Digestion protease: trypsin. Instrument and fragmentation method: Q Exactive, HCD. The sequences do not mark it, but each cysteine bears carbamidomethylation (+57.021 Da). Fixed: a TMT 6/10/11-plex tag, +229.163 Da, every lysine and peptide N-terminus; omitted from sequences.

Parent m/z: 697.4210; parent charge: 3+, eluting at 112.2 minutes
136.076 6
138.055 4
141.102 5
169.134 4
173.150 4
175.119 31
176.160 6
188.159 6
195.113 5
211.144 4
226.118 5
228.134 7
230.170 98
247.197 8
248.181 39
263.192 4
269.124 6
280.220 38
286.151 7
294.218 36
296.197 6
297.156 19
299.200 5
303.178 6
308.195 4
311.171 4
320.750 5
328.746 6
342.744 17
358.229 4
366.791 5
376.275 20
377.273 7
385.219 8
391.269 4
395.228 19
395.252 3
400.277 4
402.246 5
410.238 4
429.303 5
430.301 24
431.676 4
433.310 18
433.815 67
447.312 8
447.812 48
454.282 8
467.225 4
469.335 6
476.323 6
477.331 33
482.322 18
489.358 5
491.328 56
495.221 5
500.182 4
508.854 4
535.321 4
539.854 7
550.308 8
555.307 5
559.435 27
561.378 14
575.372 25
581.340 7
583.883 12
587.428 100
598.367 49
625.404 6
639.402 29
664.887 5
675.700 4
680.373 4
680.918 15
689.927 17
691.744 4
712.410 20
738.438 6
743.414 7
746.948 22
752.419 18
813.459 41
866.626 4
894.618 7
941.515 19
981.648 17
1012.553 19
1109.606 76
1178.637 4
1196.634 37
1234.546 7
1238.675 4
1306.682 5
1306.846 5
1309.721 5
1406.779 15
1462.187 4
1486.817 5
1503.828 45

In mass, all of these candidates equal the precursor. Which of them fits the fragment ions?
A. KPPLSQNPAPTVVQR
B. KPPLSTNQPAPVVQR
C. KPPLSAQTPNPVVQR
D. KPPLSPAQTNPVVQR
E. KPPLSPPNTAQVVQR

The answer is D, KPPLSPAQTNPVVQR. Per candidate, the matched b and y ions number 18 for A, 20 for B, 22 for C, 28 for D and 20 for E.

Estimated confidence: almost certain, 99%
Peaks accounted for: 587.43 b1, 230.17 tag ion, 1109.61 y10, 491.33 b5²⁺, 598.37 y5, 447.81 b4²⁺, 1503.83 y14, 813.46 y7, 1196.63 y11, 294.22 b1²⁺, 175.12 y1, 639.40 b8²⁺, 559.44 a1, 575.37 b7²⁺, 746.95 b10²⁺, 712.41 y6, 297.16 int PAQ, 395.23 int PPLS, 941.52 y8, 1012.55 y9, 752.42 y14²⁺, 482.32 b5-H2O²⁺, 981.65 b5, 342.74 b2²⁺, 689.93 b9²⁺, 1406.78 y13, 680.92 b9-H2O²⁺, 385.22 y3-NH3, 228.13 int VQ, 539.85 b6²⁺, 581.34 y5-NH3, 743.41 y14-H2O²⁺, 286.15 y2-NH3, 894.62 b4, 738.44 b10-NH3²⁺, 303.18 y2, 296.20 int PVV, 555.31 y10²⁺, 1309.72 y12, 195.11 int PP, 402.25 y3, 866.63 a4, 691.74 precursor-NH3³⁺, 1178.64 y11-H2O, 391.27 b3²⁺, 311.17 int NPV, 308.20 int PPL, 211.14 int PL, 410.24 int NPVV